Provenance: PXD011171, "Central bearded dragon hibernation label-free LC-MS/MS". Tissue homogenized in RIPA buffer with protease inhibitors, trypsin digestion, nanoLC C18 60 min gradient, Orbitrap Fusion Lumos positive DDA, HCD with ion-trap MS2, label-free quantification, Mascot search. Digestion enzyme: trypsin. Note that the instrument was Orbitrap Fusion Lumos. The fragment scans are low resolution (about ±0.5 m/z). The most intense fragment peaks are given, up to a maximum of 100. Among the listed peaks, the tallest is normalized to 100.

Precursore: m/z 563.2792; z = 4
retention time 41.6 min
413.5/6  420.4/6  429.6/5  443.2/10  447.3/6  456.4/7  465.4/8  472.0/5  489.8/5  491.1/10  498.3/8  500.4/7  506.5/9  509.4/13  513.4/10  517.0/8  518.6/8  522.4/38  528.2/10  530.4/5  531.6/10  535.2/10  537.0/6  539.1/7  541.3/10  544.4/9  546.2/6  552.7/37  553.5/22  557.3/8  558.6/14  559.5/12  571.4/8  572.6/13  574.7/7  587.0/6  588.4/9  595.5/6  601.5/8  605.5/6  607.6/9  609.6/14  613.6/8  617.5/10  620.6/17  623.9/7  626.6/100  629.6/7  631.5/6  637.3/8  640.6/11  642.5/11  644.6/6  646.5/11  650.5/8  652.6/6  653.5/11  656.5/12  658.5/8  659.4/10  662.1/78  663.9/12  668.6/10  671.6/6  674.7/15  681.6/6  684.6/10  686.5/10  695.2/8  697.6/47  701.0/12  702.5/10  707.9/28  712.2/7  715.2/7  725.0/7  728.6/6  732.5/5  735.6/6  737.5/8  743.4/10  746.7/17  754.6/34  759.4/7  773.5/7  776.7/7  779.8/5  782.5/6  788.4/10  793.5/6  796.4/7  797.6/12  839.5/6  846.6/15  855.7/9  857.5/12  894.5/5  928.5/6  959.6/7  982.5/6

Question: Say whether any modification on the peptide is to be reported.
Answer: No modifications to list.

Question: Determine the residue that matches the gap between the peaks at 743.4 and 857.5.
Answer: Peak-to-peak difference 114.1; matches asparagine (N), residue mass 114.0.

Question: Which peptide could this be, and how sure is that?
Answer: {"NKVAQDSNAAFSNLSENRER": "99%"}

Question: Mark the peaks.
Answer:
y10²⁺: 626.6
y11²⁺: 662.1
y12²⁺: 697.6
y9²⁺: 552.7
y13²⁺: 754.6
b8: 857.5
b6: 656.5
b7: 743.4
b5: 541.3
b12²⁺ or y10-H2O²⁺: 617.5
y15²⁺: 855.7
b9: 928.5